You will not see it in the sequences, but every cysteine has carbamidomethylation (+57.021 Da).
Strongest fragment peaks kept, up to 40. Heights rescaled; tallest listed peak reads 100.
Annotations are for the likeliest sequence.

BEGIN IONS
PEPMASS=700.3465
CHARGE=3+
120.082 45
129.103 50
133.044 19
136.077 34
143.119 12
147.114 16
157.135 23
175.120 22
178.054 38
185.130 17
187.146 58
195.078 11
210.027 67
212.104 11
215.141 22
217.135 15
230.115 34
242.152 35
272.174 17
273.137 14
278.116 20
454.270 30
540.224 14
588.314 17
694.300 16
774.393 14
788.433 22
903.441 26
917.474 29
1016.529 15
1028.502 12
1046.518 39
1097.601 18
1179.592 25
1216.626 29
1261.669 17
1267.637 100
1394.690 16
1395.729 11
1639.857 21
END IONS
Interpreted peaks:
F immonium	120.082
y1-H2O+	129.103
Y immonium	136.077
y1+	147.114
b2-H2O+	212.104
b2+	230.115
y6+	774.393
y7+	903.441
y8+	1016.529
y9+	1179.592
y11+	1394.690
Ranked matches:
1. TQLQSFSQYIENRPEMK (confidence 0.90)
Modifications: none | Mass error: +1.1 ppm | Intensity explained: 27% | Cleavages seen: 7 of 16 | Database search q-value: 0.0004 | From protein: EH domain-binding protein 1 (EHBP1, Q8NDI1) | Species: Homo sapiens

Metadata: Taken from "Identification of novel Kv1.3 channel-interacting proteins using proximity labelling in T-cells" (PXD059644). Origin (species): Homo sapiens. Enzymatic digestion was performed using trypsin. Instrument for these spectra: Q Exactive. Where isotope peaks gave a fragment's charge, it was converted to its singly charged m/z.